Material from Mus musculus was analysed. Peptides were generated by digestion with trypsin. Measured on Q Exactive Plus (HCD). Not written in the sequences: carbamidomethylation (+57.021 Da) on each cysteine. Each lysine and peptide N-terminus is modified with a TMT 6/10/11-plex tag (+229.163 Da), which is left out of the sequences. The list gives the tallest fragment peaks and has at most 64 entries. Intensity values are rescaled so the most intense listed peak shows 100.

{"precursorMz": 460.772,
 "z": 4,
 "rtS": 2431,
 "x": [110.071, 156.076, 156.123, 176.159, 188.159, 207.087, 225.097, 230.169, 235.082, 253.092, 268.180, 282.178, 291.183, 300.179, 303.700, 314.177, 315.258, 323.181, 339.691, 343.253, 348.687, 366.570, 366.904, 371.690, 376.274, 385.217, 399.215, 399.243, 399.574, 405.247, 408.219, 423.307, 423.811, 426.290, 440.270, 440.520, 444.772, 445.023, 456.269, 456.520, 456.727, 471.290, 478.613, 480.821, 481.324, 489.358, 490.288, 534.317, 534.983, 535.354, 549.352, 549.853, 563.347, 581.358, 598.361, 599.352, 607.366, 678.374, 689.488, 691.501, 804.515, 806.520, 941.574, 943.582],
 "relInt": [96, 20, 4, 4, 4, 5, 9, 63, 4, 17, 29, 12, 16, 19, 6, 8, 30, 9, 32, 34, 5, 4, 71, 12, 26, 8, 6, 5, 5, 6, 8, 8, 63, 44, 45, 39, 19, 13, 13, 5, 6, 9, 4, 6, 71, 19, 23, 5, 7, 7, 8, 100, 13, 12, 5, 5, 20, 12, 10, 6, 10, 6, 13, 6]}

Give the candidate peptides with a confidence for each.
* IM[Oxidation]HN[Deamidated]HDKLK - 0.99

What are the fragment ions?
{"imm. H": 110.07, "internal HN[Deamidated]-CO": 225.10, "tag ion": 230.17, "internal HN[Deamidated]": 253.09, "b3(2+)": 314.18, "a1": 315.26, "b1": 343.25, "y5(3+)": 366.90, "b4(2+)": 371.69, "y1": 376.27, "y6(3+)": 405.25, "y3(2+)": 423.81, "b2-CH4SO": 426.29, "p-CH4SO(4+)": 444.77, "p-CH4SO(4+) iso1": 445.02, "p-H2O(4+)": 456.27, "p-H2O(4+) iso1": 456.52, "y4(2+)": 481.32, "y2": 489.36, "b2": 490.29, "y5(2+)": 549.85, "b3-CH4SO": 563.35, "y6-H2O(2+)": 598.36, "a3": 599.35, "y6(2+)": 607.37, "b4-CH4SO": 678.37}

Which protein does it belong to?
Phosphatidylinositol 3-kinase regulatory subunit alpha (Pik3r1, P26450), residues 524 to 532.

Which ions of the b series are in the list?
b1, b2, b3 and b4.

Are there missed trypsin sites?
1 skipped, after K7.

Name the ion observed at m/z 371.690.
m/z 371.690 is due to b4(2+), that is, the first 4 residues (IMHN), charge 2+.